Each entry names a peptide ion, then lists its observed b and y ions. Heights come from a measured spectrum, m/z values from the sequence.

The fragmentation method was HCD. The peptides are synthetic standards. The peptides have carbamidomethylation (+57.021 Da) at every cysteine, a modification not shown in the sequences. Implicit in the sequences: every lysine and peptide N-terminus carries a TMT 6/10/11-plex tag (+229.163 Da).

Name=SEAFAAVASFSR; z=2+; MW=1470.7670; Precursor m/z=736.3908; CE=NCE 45
Peak m/z & intensity & Annotation \\
175.119 & 75 & y1 \\
262.151 & 14 & y2 \\
317.202 & 34 & b1 \\
409.219 & 9 & y3 \\
446.245 & 67 & b2 \\
496.251 & 10 & y4 \\
517.282 & 68 & b3 \\
567.289 & 10 & y5 \\
664.350 & 88 & b4 \\
666.357 & 8 & y6 \\
735.387 & 100 & b5 \\
737.394 & 8 & y7 \\
806.425 & 84 & b6 \\
808.431 & 13 & y8 \\
905.493 & 14 & b7 \\
955.500 & 7 & y9 \\
976.530 & 4 & b8 \\
1026.537 & 11 & y10 \\
1297.663 & 4 & b11 \\
END

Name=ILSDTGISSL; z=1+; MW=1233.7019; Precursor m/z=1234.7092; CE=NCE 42
Peak m/z & intensity & Annotation \\
132.102 & 1 & y1 \\
219.134 & 2 & y2 \\
343.254 & 100 & b1 \\
456.338 & 36 & b2 \\
543.370 & 12 & b3 \\
658.397 & 58 & b4 \\
759.445 & 12 & b5 \\
816.466 & 15 & b6 \\
929.551 & 2 & b7 \\
END

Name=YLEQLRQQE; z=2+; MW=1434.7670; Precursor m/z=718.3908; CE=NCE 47
Peak m/z & intensity & Annotation \\
148.060 & 10 & y1 \\
276.119 & 3 & y2 \\
393.234 & 93 & b1 \\
404.178 & 2 & y3 \\
506.318 & 74 & b2 \\
516.806 & 6 & b6(2+) \\
560.279 & 10 & y4 \\
580.835 & 2 & b7(2+) \\
635.360 & 100 & b3 \\
673.363 & 10 & y5 \\
763.419 & 54 & b4 \\
801.421 & 16 & y6 \\
876.503 & 12 & b5 \\
930.464 & 6 & y7 \\
1043.548 & 8 & y8 \\
END

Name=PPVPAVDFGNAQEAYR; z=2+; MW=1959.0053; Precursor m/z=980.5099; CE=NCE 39
Peak m/z & intensity & Annotation \\
175.119 & 53 & y1 \\
327.223 & 26 & b1 \\
338.182 & 12 & y2 \\
409.219 & 42 & y3 \\
424.276 & 16 & b2 \\
523.344 & 97 & b3 \\
538.262 & 8 & y4 \\
666.321 & 7 & y5 \\
691.434 & 17 & b5 \\
719.341 & 4 & y13(2+) \\
737.358 & 9 & y6 \\
790.502 & 12 & b6 \\
851.401 & 4 & y7 \\
905.529 & 49 & b7 \\
908.422 & 10 & y8 \\
1052.598 & 6 & b8 \\
1055.490 & 100 & y9 \\
1109.619 & 4 & b9 \\
1170.517 & 10 & y10 \\
1223.662 & 8 & b10 \\
1269.586 & 4 & y11 \\
1294.699 & 5 & b11 \\
1340.623 & 4 & y12 \\
1437.676 & 36 & y13 \\
1633.797 & 12 & y15 \\
1785.901 & 4 & b15 \\
END

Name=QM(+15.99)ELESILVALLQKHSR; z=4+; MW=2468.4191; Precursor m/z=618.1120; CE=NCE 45
Peak m/z & intensity & Annotation \\
175.119 & 30 & y1 \\
262.151 & 10 & y2 \\
358.229 & 56 & b1 \\
378.738 & 4 & y4(2+) \\
399.210 & 12 & y3 \\
442.767 & 15 & y5(2+) \\
499.309 & 22 & y6(2+) \\
505.264 & 35 & b2 \\
555.851 & 28 & y7(2+) \\
591.369 & 66 & y8(2+) \\
634.307 & 100 & b3 \\
640.904 & 54 & y9(2+) \\
697.446 & 36 & y10(2+) \\
747.391 & 31 & b4 \\
756.468 & 9 & y4 \\
797.504 & 7 & y12(2+) \\
876.433 & 28 & b5 \\
884.526 & 15 & y5 \\
963.465 & 36 & b6 \\
997.610 & 17 & y6 \\
1076.550 & 6 & b7 \\
1110.694 & 9 & y7 \\
1181.732 & 21 & y8 \\
1280.800 & 9 & y9 \\
END

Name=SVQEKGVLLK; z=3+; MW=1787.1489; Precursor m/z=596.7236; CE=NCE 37
Peak m/z & intensity & Annotation \\
317.202 & 43 & b1 \\
376.276 & 83 & y1 \\
416.271 & 32 & b2 \\
489.360 & 49 & y2 \\
515.818 & 39 & b5(2+) \\
544.329 & 75 & b3 \\
558.399 & 52 & y6(2+) \\
593.863 & 100 & b7(2+) \\
602.444 & 64 & y3 \\
622.921 & 21 & y7(2+) \\
650.405 & 84 & b8(2+) \\
673.372 & 34 & b4 \\
686.950 & 36 & y8(2+) \\
701.512 & 15 & y4 \\
706.948 & 42 & b9(2+) \\
736.484 & 42 & y9(2+) \\
758.534 & 39 & y5 \\
1030.630 & 6 & b5 \\
1186.720 & 5 & b7 \\
END

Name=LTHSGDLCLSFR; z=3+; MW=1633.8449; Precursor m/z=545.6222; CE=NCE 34
Peak m/z & intensity & Annotation \\
175.119 & 20 & y1 \\
291.184 & 38 & b3(2+) \\
322.187 & 5 & y2 \\
334.700 & 23 & b4(2+) \\
341.671 & 2 & y5(2+) \\
343.254 & 12 & b1 \\
363.211 & 11 & b5(2+) \\
398.213 & 1 & y6(2+) \\
409.219 & 24 & y3 \\
420.724 & 100 & b6(2+) \\
444.302 & 43 & b2 \\
477.266 & 13 & b7(2+) \\
522.303 & 32 & y4 \\
557.282 & 11 & b8(2+) \\
581.361 & 17 & b3 \\
668.393 & 2 & b4 \\
682.334 & 47 & y5 \\
795.418 & 24 & y6 \\
840.441 & 8 & b6 \\
910.445 & 10 & y7 \\
953.525 & 2 & b7 \\
967.467 & 21 & y8 \\
1054.499 & 18 & y9 \\
END

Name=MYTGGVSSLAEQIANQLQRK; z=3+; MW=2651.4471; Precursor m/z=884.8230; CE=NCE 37
Peak m/z & intensity & Annotation \\
361.211 & 100 & b1 \\
376.276 & 67 & y1 \\
387.263 & 11 & y4(2+) \\
451.293 & 6 & y5(2+) \\
508.314 & 6 & y6(2+) \\
524.274 & 56 & b2 \\
532.377 & 6 & y2 \\
543.833 & 17 & y7(2+) \\
600.375 & 17 & y8(2+) \\
625.322 & 28 & b3 \\
660.435 & 11 & y3 \\
664.404 & 50 & y9(2+) \\
682.343 & 17 & b4 \\
728.925 & 17 & y10(2+) \\
739.365 & 56 & b5 \\
764.444 & 17 & y11(2+) \\
773.519 & 11 & y4 \\
820.986 & 17 & y12(2+) \\
838.433 & 44 & b6 \\
864.502 & 22 & y13(2+) \\
908.018 & 28 & y14(2+) \\
925.465 & 22 & b7 \\
957.552 & 11 & y15(2+) \\
1012.497 & 33 & b8 \\
1014.574 & 33 & y17(2+) \\
1015.621 & 28 & y6 \\
1065.097 & 44 & y18(2+) \\
1086.658 & 50 & y7 \\
1125.581 & 17 & b9 \\
1146.629 & 33 & y19(2+) \\
1196.618 & 17 & b10 \\
1199.742 & 17 & y8 \\
1325.661 & 17 & b11 \\
1327.801 & 11 & y9 \\
1453.719 & 6 & b12 \\
END

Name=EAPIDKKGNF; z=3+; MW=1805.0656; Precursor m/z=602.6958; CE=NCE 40
Peak m/z & intensity & Annotation \\
359.213 & 100 & b1 \\
430.250 & 68 & b2 \\
526.337 & 74 & y5(2+) \\
527.303 & 9 & b3 \\
556.839 & 5 & b6(2+) \\
583.850 & 8 & y6(2+) \\
640.387 & 15 & b4 \\
688.919 & 41 & y8(2+) \\
694.409 & 15 & y4 \\
724.437 & 28 & y9(2+) \\
755.414 & 61 & b5 \\
1166.693 & 4 & y6 \\
END